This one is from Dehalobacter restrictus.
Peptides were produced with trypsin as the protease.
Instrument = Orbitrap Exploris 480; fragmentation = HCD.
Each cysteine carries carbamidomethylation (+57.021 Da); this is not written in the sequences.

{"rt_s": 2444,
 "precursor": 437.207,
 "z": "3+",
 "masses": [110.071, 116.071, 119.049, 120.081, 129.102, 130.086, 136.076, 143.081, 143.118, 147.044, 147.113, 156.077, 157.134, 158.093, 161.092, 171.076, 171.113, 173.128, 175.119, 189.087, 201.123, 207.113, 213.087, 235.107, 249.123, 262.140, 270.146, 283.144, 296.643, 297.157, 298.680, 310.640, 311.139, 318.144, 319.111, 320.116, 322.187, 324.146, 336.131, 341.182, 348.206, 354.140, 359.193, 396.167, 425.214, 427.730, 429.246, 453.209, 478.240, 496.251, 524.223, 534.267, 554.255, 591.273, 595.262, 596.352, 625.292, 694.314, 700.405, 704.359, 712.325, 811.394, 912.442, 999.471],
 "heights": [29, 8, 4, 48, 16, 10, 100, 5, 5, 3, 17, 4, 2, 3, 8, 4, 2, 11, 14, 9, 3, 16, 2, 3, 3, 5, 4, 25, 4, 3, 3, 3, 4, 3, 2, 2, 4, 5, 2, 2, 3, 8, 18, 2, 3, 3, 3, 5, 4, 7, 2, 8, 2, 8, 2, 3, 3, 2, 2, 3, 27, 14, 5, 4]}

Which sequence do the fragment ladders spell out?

The neutral mass is 1308.599 Da for the 3+ precursor at m/z 437.207.

y ions: C-terminus first, starting mass water plus a proton (19.018):
y1 147.113: +128.095 = K
y2 262.140: +115.027 = D
y3 359.193: +97.053 = P
y4 496.251: +137.058 = H
y5 625.292: +129.041 = E
y6 712.325: +87.033 = S
y7 811.394: +99.069 = V
y8 912.442: +101.048 = T
y9 999.471: +87.029 = S
Gap from the last y ion to MH+: 310.14 = a gap consistent with F + Y

Reading, N- to C-terminus: [310.14]STVSEHPDK (unresolved stretches are given as masses).

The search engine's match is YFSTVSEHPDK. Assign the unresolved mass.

310.14: YF, 310.132 by calculation
Its calculated mass is 1308.599 Da, and the precursor gives 1308.599.

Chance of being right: 0.99
Annotation: 110.071 imm H; 120.081 imm F; 129.102 y(1)-H2O; 130.086 y(1)-NH3; 136.076 imm Y; 147.113 y(1); 161.092 internal ST-CO; 171.076 internal ST-H2O; 173.128 internal TV-CO; 189.087 internal ST; 201.123 internal TV; 207.113 internal FS-CO; 213.087 internal PD; 235.107 internal FS; 262.140 y(2); 283.144 a(2); 311.139 b(2); 336.131 internal SEH-H2O; 341.182 y(3)-H2O; 354.140 internal SEH; 359.193 y(3); 453.209 internal VSEH; 478.240 y(4)-H2O; 496.251 y(4); 625.292 y(5); 694.314 y(6)-H2O; 712.325 y(6); 811.394 y(7); 912.442 y(8); 999.471 y(9)